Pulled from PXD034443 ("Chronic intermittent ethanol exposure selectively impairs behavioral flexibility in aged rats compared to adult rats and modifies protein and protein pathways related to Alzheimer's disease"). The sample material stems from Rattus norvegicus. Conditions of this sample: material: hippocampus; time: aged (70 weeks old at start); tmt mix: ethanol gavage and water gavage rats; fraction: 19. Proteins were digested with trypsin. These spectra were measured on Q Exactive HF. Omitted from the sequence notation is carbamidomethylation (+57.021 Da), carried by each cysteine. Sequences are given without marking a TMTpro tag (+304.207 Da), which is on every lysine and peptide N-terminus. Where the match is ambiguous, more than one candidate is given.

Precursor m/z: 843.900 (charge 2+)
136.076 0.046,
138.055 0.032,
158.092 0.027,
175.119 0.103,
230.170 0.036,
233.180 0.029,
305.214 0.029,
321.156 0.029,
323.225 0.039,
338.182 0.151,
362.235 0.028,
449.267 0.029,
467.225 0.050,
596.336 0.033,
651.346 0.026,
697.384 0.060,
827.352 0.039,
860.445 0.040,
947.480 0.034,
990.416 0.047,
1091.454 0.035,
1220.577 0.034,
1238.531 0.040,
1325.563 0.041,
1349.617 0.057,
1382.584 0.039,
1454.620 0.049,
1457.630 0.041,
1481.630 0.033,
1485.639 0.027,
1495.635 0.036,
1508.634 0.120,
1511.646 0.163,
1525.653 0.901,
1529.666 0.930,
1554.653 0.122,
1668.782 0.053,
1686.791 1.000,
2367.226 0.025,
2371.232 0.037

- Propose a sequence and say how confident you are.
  {"GSFTYSSGEEYR": 0.99}

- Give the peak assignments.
  precursor at 1686.791 | y2 at 338.182 | y1 at 175.119 | b4 at 697.384 | b10 at 1349.617 | y3 at 467.225 | y8 at 990.416 | imm Y at 136.076 | y11 at 1325.563 | y10 at 1238.531 | b5 at 860.445 | y7 at 827.352 | y9 at 1091.454 | b9 at 1220.577 | b6 at 947.480 | b3 at 596.336 | b2 at 449.267 | y2-NH3 at 321.156 | intact tag at 305.214 | b1 at 362.235 | y1-NH3 at 158.092

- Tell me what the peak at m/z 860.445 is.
  The m/z 860.445 peak is b5, meaning the first 5 residues (GSFTY), charge 1+.

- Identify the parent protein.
  MORN repeat-containing protein 4 (Morn4, Q5BJS9), residues 6 to 17.

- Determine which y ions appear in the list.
  y1, y2, y3, y7, y8, y9, y10 and y11.

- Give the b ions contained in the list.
  b1, b2, b3, b4, b5, b6, b9 and b10.